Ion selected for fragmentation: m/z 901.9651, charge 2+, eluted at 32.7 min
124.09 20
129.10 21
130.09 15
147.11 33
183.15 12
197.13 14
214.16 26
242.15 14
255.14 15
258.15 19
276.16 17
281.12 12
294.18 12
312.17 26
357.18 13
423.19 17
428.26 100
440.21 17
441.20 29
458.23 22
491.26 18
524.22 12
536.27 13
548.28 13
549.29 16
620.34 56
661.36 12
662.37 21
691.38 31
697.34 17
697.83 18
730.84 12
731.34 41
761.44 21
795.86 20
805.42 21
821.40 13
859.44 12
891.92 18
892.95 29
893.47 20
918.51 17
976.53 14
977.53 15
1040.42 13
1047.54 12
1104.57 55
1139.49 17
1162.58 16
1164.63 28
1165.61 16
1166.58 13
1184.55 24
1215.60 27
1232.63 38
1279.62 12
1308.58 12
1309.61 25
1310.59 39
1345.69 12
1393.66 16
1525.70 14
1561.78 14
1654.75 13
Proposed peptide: QLDTIQGELNAPTQFK
Confidence: very high
Chemical formula: C79H127N21O27
Monoisotopic mass: 1801.9210 Da
Precursor mass error: -3.0 ppm
Share of listed intensity explained: 42%
From protein: Nucleoporin p54 (NUP54, Q7Z3B4)
Organism: Homo sapiens
Fragment ions: y1-18 (129.10); y1-17 (130.09); y1 (147.11); a2 (214.16); b2 (242.15); y2 (294.18); b3 (357.18); b4-18 (440.21); b4-17 (441.20); b4 (458.23); y5 (620.34); y6 (691.38); y7 (805.42); prec-18^2 (892.95); prec-17^2 (893.47); y8 (918.51); y9 (1047.54); y10 (1104.57); b11-18 (1165.61); b11-17 (1166.58); y11-17 (1215.60); y11 (1232.63); y12 (1345.69); y14 (1561.78)

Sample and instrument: Taxonomy: Homo sapiens. The sample: run type: fraction series; strain: Hep3B; material: cells; health: hepatocellular carcinoma; method: Q Exactive, data-dependent LC-MS/MS; fraction: fraction 4. Fragmentation was done with HCD.